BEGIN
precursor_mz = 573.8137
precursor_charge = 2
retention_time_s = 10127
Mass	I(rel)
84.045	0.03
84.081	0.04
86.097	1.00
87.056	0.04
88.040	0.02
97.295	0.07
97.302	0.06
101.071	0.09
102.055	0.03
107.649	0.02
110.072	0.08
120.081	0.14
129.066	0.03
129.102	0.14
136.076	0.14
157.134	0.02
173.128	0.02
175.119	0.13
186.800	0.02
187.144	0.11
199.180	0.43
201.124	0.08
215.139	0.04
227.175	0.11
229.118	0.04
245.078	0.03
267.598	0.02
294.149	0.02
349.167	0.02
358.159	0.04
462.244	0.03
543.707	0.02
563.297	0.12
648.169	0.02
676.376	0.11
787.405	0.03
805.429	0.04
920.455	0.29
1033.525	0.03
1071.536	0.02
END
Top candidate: ILDELTLC[Propionamide]R
Certainty: 0.90
Elemental formula: C49H87N13O16S; Explained intensity: 73%; Order not fixed by the main ion series: none
Ions assigned: 84.045 [immonium E-H2O]; 86.097 [immonium L/I]; 88.040 [immonium D]; 102.055 [immonium E]; 175.119 [y1]; 187.144 [internal LT-CO]; 199.180 [a2]; 201.124 [internal LD-CO]; 215.139 [internal LT]; 227.175 [b2]; 229.118 [internal LD]; 245.078 [internal DE]; 349.167 [y2]; 358.159 [internal LDE]; 462.244 [y3]; 563.297 [y4]; 676.376 [y5]; 787.405 [y6-H2O]; 805.429 [y6]; 920.455 [y7]; 1033.525 [y8]

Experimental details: Digestion was done with trypsin. Acquisition instrument: Q Exactive.